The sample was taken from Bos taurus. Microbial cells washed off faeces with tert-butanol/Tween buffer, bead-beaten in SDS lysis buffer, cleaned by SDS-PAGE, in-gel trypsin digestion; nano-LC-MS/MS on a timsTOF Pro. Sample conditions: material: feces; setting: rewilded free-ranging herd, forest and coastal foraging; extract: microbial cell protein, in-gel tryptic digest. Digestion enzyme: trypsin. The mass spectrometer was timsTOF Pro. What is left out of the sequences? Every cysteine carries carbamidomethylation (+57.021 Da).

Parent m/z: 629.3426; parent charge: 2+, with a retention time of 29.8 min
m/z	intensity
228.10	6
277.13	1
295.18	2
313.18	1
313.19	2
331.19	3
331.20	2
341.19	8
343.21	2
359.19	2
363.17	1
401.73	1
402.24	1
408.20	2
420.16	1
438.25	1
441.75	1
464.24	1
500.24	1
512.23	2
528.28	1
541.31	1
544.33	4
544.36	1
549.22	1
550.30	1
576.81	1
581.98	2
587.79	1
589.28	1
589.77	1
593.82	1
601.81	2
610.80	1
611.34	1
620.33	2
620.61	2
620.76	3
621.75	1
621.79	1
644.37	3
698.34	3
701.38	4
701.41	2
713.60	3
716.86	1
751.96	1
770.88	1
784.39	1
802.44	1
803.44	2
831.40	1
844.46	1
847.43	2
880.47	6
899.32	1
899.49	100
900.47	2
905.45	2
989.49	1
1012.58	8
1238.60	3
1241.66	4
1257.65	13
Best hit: ASSLPTGTSLPAR, firm, 99%
PTMs: none; Precursor error: -1.4 ppm; Explained intensity: 56%; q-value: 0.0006; Stretches of unproven order: T8-L10, P11-R13
What each peak is: 343.21 y3, 644.37 y6, 701.38 y7, 802.44 y8, 401.73 y8++, 899.49 y9, 1012.58 y10, 550.30 y11++, 593.82 y12++, 359.19 b4, 541.31 y11-H2O++, 228.10 b3-H2O, 784.39 b9-H2O, 620.33 prec-H2O++